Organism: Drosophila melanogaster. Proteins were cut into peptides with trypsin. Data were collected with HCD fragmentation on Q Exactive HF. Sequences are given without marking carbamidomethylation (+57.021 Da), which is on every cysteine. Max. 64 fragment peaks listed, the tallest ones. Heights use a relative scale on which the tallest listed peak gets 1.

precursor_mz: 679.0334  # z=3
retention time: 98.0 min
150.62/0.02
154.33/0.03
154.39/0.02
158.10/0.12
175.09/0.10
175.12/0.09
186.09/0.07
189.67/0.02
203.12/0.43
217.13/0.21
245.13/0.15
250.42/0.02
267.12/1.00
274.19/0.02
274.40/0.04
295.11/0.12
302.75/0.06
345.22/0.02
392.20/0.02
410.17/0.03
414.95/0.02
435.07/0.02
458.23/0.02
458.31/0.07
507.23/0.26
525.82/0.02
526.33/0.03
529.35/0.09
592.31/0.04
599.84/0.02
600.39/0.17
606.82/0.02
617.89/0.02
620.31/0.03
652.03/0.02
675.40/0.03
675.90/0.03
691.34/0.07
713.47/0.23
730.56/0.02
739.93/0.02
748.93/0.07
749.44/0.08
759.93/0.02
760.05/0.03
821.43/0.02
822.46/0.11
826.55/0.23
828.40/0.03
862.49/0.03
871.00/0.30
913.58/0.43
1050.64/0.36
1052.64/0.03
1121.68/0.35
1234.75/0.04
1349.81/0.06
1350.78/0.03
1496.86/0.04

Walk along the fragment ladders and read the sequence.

Precursor m/z 679.0334, charge 3+, neutral mass 2034.078 Da.

Here is the y series, read from the C-terminus and starting from water plus a proton (19.018):
y1 175.12: +156.10 = R
y2 274.19: +99.07 = V
y3 345.22: +71.03 = A
y4 458.31: +113.09 = L/I
y5 529.35: +71.04 = A
y6 600.39: +71.04 = A
y7 713.47: +113.08 = L/I
y8 826.55: +113.08 = L/I
y9 913.58: +87.03 = S
y10 1050.64: +137.06 = H
y11 1121.68: +71.04 = A
y12 1234.75: +113.07 = L/I
y14 1496.86: +262.11 = a gap that may be D + F (this step gives no order)
Delta (MH+ - last y): 538.23 = a stretch that the mass alone does not identify

Together the steps give <538.23><262.11>LAHSLLAALAVR, with each open stretch written as its mass. Any L could be I.

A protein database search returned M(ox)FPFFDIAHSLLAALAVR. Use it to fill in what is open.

538.23 Da is M(ox)FPF, whose residues add up to 538.225.
262.11 Da is FD, whose residues add up to 262.095.
The whole peptide comes to 2034.076 Da, against 2034.078 measured.

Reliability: 99%
Peak labels: y(1) = 175.12; int(FP-CO) = 217.13; int(FP) = 245.13; a(2) = 267.12; y(2) = 274.19; b(2) = 295.11; y(3) = 345.22; int(FFD) = 410.17; y(4) = 458.31; int(PFFD) = 507.23; y(10)^2 = 525.82; y(5) = 529.35; y(6) = 600.39; y(12)^2 = 617.89; int(PFFDI) = 620.31; y(13)^2 = 675.40; y(13)^2 iso1 = 675.90; y(7) = 713.47; y(14)-H2O^2 = 739.93; y(14)^2 = 748.93; y(14)^2 iso1 = 749.44; y(15)^2 = 822.46; y(8) = 826.55; y(16)^2 = 871.00; y(9) = 913.58; y(10) = 1050.64; y(11) = 1121.68; y(12) = 1234.75; y(14) = 1496.86